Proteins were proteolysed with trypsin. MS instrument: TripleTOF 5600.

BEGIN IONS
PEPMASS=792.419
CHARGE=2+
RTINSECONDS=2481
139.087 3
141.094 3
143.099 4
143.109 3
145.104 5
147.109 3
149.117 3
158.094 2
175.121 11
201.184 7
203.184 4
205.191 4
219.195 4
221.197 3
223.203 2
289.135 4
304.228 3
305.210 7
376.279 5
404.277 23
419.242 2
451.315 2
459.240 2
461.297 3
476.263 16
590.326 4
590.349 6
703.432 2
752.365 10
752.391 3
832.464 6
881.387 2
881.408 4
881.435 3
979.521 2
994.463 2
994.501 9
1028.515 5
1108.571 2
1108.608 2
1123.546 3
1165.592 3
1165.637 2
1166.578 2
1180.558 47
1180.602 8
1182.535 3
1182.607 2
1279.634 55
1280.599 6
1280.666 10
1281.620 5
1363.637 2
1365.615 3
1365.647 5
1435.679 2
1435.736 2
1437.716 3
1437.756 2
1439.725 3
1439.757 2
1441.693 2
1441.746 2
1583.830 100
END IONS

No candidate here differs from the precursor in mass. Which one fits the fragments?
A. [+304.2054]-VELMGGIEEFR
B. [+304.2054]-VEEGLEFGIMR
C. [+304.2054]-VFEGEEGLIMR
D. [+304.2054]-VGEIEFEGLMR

D.

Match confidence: 99%
Ions assigned: y1 175.121 | y3 419.242 | y4 476.263 | y6 752.365 | y7 881.408 | y8 994.501 | y9 1123.546 | y10 1180.558 | b1 404.277 | b2 461.297 | b3 590.349 | b4 703.432 | b5 832.464 | b6 979.521 | b7 1108.571 | b8 1165.592 | y1-NH3 158.094 | y2-NH3 289.135 | y4-NH3 459.240 | a1 376.279 | precursor 1583.830 | intact tag 305.210